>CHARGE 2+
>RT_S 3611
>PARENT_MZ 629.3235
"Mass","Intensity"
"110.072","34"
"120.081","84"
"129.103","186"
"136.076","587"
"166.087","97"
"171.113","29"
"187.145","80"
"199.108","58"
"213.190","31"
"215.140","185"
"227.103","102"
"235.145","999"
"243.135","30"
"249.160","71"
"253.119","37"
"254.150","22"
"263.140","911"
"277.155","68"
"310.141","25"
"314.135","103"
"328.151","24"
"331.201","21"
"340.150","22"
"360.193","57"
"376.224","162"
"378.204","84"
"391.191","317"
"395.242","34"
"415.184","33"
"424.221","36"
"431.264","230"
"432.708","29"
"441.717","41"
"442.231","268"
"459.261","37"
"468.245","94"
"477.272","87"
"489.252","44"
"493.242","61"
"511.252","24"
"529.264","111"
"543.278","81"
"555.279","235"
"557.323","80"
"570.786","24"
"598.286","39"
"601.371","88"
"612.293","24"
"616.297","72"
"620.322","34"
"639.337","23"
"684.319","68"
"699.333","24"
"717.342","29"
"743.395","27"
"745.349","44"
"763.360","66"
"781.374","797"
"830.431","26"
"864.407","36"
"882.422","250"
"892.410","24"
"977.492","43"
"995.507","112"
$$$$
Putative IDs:
#1 VYLTPESKSSF	99%
Chemical formula: C58H88N12O19
Precursor mass error: +2.8 ppm
Explained intensity: 84%
Bond coverage: 9 of 10
Protein match: Exocyst complex component 2 (EXOC2, Q96KP1)
Residues: 867-877
Measured neutral mass: 1256.632 Da
Residues whose order the peaks leave open: V1-Y2
Fragment matches:
| m/z | ion |
|---|---|
| 120.08 | imm. F |
| 136.08 | imm. Y |
| 166.09 | y1 |
| 171.11 | int TP-28 |
| 187.15 | int LT-28 |
| 199.11 | int TP |
| 215.14 | int LT |
| 227.10 | int PE |
| 235.15 | a2 |
| 249.16 | int YL-28 |
| 253.12 | y2 |
| 263.14 | b2 |
| 277.16 | int YL |
| 310.14 | int TPE-18 |
| 314.14 | int PES |
| 328.15 | int TPE |
| 340.15 | y3 |
| 360.19 | int YLT-18 |
| 376.22 | b3 |
| 378.20 | int YLT |
| 391.19 | y7^2+ |
| 415.18 | int TPES |
| 432.71 | y8-18^2+ |
| 441.72 | y8^2+ |
| 442.23 | int PESK |
| 459.26 | b4-18 |
| 468.25 | y4 |
| 477.27 | b4 |
| 489.25 | y9-18^2+ |
| 529.26 | int PESKS |
| 555.28 | y5 |
| 570.79 | y10-18^2+ |
| 616.30 | int PESKSS |
| 620.32 | precursor-18^2+ |
| 684.32 | y6 |
| 763.36 | y7-18 |
| 781.37 | y7 |
| 864.41 | y8-18 |
| 882.42 | y8 |
| 977.49 | y9-18 |
| 995.51 | y9 |

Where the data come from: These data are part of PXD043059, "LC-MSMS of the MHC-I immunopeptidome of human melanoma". Species of origin: Homo sapiens. These are peptides measured without any protease digest. The spectra were recorded on orbitrap.